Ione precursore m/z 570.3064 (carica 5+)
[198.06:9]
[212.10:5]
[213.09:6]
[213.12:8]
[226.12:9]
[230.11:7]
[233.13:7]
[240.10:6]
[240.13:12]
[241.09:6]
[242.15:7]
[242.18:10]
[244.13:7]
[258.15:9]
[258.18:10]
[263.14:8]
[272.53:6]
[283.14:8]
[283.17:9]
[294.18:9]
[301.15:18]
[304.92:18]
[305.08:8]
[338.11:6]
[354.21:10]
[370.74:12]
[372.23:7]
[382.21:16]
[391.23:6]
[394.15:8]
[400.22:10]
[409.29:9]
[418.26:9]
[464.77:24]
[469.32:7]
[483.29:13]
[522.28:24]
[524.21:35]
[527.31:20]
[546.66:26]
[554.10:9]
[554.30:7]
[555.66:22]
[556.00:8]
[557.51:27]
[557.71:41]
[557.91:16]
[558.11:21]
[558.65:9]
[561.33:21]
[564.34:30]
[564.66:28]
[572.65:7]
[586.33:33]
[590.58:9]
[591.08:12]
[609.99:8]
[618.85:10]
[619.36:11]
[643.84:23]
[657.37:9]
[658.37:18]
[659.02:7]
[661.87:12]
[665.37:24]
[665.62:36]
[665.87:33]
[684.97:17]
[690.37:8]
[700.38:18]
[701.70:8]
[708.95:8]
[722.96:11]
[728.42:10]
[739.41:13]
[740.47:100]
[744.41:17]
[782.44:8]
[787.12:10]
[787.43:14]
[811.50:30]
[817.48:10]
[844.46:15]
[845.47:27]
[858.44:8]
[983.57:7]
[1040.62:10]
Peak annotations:
ion	m/z
y(4)++	258.18
b(2)+	305.08
y(6)++	372.23
y(8)++	464.77
y(9)++	522.28
p-CH4SO^5	557.51
p-CH4SO^5 13C	557.71
p-CH4SO^5 13C2	557.91
p-CH4SO^5 13C3	558.11
y(15)+++	572.65
y(10)++	586.33
y(11)++	643.84
y(17)+++	659.02
y(12)++	700.38
y(18)+++	701.70
y(19)+++	744.41
y(20)+++	787.12
Match: (ac)-M(ox)DAIKKKMQGMKIDKDNALDRALR
Confidence: 0.50
Competing matches: (ac)-MDAIKKKMQGM(ox)KIDKDNALDRALR 0.25; (ac)-MDAIKKKM(ox)QGMKIDKDNALDRALR 0.25
Too few site-determining ions to place the modification firmly.
Species: Hermetia illucens

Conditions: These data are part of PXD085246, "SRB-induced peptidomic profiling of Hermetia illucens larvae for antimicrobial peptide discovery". The sample derives from Hermetia illucens. Conditions of this sample: material: whole larvae; time: fifth-instar larvae, 24 h after challenge; treatment: untreated control; extract: 8 M urea lysate, ultrafiltration filtrate (peptides). These are peptides measured without any protease digest. The mass spectrometer used was Q Exactive HF-X, with HCD as the fragmentation method.